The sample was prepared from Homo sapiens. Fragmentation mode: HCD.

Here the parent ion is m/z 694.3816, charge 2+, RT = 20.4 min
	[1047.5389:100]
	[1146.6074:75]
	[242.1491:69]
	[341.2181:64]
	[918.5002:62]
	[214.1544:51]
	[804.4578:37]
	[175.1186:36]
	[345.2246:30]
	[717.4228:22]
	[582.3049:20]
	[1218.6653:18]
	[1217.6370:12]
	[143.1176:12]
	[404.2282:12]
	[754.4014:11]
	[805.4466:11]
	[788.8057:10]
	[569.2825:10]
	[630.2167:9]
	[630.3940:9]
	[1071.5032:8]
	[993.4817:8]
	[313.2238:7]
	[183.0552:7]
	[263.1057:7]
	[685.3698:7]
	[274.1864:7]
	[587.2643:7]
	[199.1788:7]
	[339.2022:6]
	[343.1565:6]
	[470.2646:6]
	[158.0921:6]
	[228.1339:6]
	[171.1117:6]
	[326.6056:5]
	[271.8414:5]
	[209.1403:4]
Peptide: [Acetyl]-KAVENSSTAIGIR 0.99
Modified residues: acetylation on the N-terminus
Molecular formula: C58H102N18O21
Intensity explained: 77%
Bonds covered: 9 of 12
Species: Homo sapiens
Measured neutral mass: 1386.749 Da
Residues the ladder does not order: T8-I10, G11-I12
Fragment ions: y1 175.1186; y3 345.2246; y6 630.3940; y7 717.4228; y8 804.4578; y9 918.5002; y10 1047.5389; y11 1146.6074; y12 1217.6370; b1 171.1117; b2 242.1491; b3 341.2181; b4 470.2646; y1-NH3 158.0921; a1 143.1176; a2 214.1544; a3 313.2238; precursor-H2O 2+ 685.3698